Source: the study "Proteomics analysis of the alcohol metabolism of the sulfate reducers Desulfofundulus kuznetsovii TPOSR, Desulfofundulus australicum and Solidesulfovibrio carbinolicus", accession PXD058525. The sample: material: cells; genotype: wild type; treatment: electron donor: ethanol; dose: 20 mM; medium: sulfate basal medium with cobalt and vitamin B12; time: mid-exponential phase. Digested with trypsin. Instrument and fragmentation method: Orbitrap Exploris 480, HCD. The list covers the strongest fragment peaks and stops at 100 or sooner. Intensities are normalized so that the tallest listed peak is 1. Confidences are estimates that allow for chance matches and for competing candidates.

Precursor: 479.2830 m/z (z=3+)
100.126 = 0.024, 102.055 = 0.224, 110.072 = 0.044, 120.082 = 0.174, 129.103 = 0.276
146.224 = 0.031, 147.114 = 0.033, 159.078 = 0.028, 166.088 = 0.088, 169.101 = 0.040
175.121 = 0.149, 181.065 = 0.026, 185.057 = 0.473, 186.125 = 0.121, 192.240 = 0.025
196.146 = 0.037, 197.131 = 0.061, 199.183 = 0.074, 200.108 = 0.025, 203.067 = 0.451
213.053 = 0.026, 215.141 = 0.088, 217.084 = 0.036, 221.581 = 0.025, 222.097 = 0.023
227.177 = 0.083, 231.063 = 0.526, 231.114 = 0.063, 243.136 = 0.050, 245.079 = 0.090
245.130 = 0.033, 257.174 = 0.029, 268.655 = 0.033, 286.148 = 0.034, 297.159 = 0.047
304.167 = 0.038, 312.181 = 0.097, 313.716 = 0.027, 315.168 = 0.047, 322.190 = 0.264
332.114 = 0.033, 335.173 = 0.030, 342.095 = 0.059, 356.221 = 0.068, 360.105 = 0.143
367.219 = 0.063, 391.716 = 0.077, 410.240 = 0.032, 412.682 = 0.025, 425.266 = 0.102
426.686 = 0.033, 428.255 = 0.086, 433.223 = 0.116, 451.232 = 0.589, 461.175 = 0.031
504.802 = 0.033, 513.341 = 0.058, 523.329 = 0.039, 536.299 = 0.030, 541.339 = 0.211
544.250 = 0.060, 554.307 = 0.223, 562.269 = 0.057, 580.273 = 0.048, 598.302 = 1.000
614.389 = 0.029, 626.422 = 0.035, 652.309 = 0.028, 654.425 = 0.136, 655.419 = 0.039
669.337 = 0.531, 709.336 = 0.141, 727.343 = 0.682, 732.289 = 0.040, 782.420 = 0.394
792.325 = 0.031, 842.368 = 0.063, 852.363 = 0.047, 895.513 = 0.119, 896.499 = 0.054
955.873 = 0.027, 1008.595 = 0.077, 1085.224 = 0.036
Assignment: GKEILILDELHR 99%
PTMs: none
Molecular formula: C64H110N18O19
Calculated monoisotopic mass: 1434.8195 Da
Protein: Replication-associated recombination protein A (C3Y92_08330, A0A4P6HJG1)
Precursor neutral mass: 1434.827 Da
Residues whose order the peaks leave open: G1-K2
Peak identities:
- Imm-E, 102.055
- Imm-H, 110.072
- b2-17, 169.101
- y1, 175.121
- b2, 186.125
- y4-18(2+), 268.655
- b3-18, 297.159
- y2, 312.181
- b3, 315.168
- y5(2+), 335.173
- internal EIL, 356.221
- y6(2+), 391.716
- b4-18, 410.240
- y3, 425.266
- b4, 428.255
- y8(2+), 504.802
- a5, 513.341
- b5-18, 523.329
- y4-18, 536.299
- b5, 541.339
- y4, 554.307
- y5-17, 652.309
- b6, 654.425
- y5, 669.337
- y6, 782.420
- y7, 895.513
- y8, 1008.595
Apparently also in the isolation window: DDEFERF [z=2] - y1 166.088, b2 231.063, y2 322.190, b3 360.105, y3 451.232, y4 598.302, y5 727.343, b6 792.325